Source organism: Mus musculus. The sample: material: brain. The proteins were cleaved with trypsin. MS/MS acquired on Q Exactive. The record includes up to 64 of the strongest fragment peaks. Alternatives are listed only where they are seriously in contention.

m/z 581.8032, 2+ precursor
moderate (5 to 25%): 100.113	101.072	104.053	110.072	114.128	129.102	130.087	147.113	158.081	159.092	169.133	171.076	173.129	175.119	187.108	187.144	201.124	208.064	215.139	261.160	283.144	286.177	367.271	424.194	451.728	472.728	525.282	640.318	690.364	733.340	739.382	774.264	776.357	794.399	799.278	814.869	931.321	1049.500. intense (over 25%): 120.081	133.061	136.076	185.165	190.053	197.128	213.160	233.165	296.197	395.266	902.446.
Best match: IFYVDHVNR (0.99)
Mods: none
Chemical formula: C54H79N15O14
Theoretical neutral mass: 1161.5931 Da
Error: -1.1 ppm
Cleavages seen: 5 of 8
Taxon: Mus musculus
Assigned peaks: 110.072 (imm H); 120.081 (imm F); 136.076 (imm Y); 175.119 (y1+); 233.165 (a2+); 261.160 (b2+); 451.728 (y7++); 525.282 (y4+); 640.318 (y5+); 739.382 (y6+); 902.446 (y7+)